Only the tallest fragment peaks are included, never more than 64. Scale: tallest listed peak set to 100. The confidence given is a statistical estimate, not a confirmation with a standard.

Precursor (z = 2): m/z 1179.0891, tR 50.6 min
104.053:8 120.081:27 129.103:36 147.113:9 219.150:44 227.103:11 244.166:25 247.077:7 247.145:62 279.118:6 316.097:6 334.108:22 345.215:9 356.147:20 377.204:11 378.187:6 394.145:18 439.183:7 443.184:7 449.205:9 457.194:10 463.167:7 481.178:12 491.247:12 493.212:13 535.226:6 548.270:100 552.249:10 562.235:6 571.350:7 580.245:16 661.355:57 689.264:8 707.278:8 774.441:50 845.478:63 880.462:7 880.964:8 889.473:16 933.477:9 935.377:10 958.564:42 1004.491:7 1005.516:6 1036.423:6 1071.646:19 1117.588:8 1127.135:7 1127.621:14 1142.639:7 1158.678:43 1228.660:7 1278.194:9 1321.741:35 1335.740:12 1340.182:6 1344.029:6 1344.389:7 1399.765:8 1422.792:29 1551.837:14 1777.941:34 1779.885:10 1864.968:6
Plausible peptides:
- VFMDSPEETYSLLALIGNTEK (99%)
Mods: none | Theoretical neutral mass: 2356.1508 Da | Error: +5.4 ppm | Bonds covered: 17 of 20 | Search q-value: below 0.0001 | Measured neutral mass: 2356.164 Da | Order not shown by the fragments: V1-F2, P6-E7, T19-E20
What each peak is: y1 +K at 147.11, y3 +TE at 377.20, y4 +N at 491.25, y5 +G at 548.27, y6 +I at 661.36, y7 +L at 774.44, y8 +A at 845.48, y9 +L at 958.56, y10 +L at 1071.65, y11 +S at 1158.68, y12 +Y at 1321.74, y13 +T at 1422.79, y14 +E at 1551.84, y16 +PE at 1777.94, y16++ at 889.47, y17 +S at 1864.97, b2 +VF at 247.15, b3 +M at 378.19, b4 +D at 493.21, b5 +S at 580.25, b8 +PEE at 935.38, y1-H2O at 129.10, y16-H2O++ at 880.46, y16-NH3++ at 880.96, b5-H2O at 562.24, a2 at 219.15, a5 at 552.25, int. PE at 227.10, int. MD at 247.08, int. FM at 279.12, int. MDS-H2O at 316.10, int. MDS at 334.11, int. PEE at 356.15, int. FMD at 394.15, int. PEET at 457.19, int. FMDS at 481.18, imm(M) at 104.05, imm(F) at 120.08

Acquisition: Species listed for the study: Nitratidesulfovibrio vulgaris str. Hildenborough and Methanococcus maripaludis S2. Conditions of this sample: material: whole cells; medium: CCMA medium, anaerobic, 37 °C; time: stationary phase. The digest was prepared with trypsin. The peptide ions were fragmented by HCD; the mass spectrometer was Orbitrap Exploris 480.